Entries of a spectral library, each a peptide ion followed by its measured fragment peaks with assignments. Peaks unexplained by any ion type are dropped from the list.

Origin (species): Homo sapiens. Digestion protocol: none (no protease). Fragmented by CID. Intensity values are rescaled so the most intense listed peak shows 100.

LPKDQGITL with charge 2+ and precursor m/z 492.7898
211.144	2	b2
215.139	6	y2-H2O
233.150	45	y2
376.718	2	b7(2+)
418.237	19	b8-H2O(2+)
418.732	9	b8-NH3(2+)
427.243	23	b8(2+)
436.248	70	y8(2+)
454.266	5	b4
484.273	2	precursor-NH3(2+)
531.316	2	y5
582.323	6	b5
639.344	8	b6
752.430	100	b7
774.436	25	y7
835.464	2	b8-H2O
853.480	10	b8
871.487	18	y8
Probability: 99%

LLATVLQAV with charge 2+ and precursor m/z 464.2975
189.123	21	y2
227.175	6	b2
299.172	6	y3-H2O
317.182	50	y3
399.259	34	b4
430.266	100	y4
480.317	26	b5-H2O
498.328	97	b5
529.336	29	y5
611.412	44	b6
739.471	46	b7
810.510	53	b8
Probability: 99%

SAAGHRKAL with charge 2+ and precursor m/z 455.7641
131.082	4	a2
159.076	8	b2
212.103	2	b3-H2O
312.701	3	y5(2+)
331.234	8	y3
341.211	25	y6(2+)
345.694	2	b7-H2O(2+)
354.698	24	b7(2+)
368.217	9	y7-NH3(2+)
376.730	100	y7(2+)
381.212	49	b8-H2O(2+)
390.217	56	b8(2+)
396.199	4	a5
406.183	3	b5-H2O
412.249	17	y8(2+)
422.261	2	int. HRK
424.194	8	b5
479.282	2	int. GHRK
487.335	21	y4
562.282	3	b6-H2O
580.296	8	b6
624.395	18	y5
664.391	2	y6-NH3
681.417	30	y6
708.389	6	b7
752.453	25	y7
Probability: 99%

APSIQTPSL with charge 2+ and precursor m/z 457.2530
132.102	4	y1
169.097	6	b2
219.133	11	y2
256.129	5	b3
298.176	5	y3-H2O
316.186	52	y3
341.217	4	a4
351.202	14	b4-H2O
369.214	20	b4
399.222	9	y4-H2O
417.234	90	y4
497.271	100	b5
527.281	25	y5-H2O
545.292	11	y5
598.318	59	b6
677.360	19	b7-H2O
727.396	34	y7-H2O
764.391	45	b8-H2O
782.406	19	b8
Probability: 98%